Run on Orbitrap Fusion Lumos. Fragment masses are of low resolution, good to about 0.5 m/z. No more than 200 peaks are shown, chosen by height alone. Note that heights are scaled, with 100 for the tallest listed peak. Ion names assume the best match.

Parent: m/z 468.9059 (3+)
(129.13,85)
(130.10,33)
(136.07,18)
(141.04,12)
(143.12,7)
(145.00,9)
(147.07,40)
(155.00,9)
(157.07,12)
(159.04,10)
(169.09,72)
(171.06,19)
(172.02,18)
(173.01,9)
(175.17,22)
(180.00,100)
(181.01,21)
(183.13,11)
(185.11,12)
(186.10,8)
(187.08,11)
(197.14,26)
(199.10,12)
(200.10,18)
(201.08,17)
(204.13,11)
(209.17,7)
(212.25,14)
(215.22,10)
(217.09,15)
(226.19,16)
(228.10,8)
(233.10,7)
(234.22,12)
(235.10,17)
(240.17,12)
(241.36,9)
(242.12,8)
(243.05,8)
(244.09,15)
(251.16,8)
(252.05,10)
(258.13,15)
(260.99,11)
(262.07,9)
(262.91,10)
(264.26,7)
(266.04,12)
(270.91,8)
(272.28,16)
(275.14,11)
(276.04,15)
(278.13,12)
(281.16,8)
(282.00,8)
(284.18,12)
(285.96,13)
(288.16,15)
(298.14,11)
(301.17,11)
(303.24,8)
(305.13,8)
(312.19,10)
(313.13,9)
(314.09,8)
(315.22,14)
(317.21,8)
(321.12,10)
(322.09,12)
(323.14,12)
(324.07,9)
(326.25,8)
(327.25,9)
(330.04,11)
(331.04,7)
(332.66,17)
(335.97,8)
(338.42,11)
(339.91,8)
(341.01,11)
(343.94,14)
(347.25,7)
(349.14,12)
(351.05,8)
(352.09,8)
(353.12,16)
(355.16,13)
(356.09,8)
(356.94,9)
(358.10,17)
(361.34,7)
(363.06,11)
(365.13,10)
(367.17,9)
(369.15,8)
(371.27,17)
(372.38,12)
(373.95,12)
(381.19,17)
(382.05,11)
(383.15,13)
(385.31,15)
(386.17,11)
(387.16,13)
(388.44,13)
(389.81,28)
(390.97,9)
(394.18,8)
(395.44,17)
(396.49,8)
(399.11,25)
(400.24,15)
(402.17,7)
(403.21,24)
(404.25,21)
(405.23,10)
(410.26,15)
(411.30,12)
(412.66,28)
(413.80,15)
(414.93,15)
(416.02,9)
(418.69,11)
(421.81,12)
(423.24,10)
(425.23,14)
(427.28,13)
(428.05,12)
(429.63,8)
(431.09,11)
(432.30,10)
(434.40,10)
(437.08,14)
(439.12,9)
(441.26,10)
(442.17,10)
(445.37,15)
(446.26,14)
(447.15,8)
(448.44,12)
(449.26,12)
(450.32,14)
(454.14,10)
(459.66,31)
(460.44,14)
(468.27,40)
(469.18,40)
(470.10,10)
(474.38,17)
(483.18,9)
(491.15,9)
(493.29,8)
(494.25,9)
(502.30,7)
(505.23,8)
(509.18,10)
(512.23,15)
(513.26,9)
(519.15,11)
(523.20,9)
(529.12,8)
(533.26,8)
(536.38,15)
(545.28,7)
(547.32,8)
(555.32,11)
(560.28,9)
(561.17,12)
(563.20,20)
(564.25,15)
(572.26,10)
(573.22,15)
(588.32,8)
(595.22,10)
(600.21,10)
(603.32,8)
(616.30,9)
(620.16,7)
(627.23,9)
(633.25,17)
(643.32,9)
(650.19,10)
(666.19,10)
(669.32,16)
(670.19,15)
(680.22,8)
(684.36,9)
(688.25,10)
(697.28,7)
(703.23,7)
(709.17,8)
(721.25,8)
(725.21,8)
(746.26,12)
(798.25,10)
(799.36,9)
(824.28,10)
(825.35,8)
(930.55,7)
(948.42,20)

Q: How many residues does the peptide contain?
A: Its length is 12 residues.

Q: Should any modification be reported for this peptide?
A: Yes. To report: oxidation on M2.

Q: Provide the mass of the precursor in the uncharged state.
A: Multiplying (m/z − 1.00728) by 3 gives a neutral mass of 1403.696 Da.

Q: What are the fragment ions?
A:
147.07 y1+ +K
276.04 y2+ +E
404.25 y3+ +K
519.15 y4+ +D
633.25 y5+ +N
948.42 y8+ +SDI
358.10 b3+ +LM[+15.9949]P
129.13 y1-H2O+
502.30 y4-NH3+
233.10 a2+

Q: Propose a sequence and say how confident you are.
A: LM[+15.9949]PVSDINDKEK (confidence 99%)

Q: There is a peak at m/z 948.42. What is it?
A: The ion y8+ gives the peak at m/z 948.42; it corresponds to the last 8 residues (SDINDKEK), charge 1+.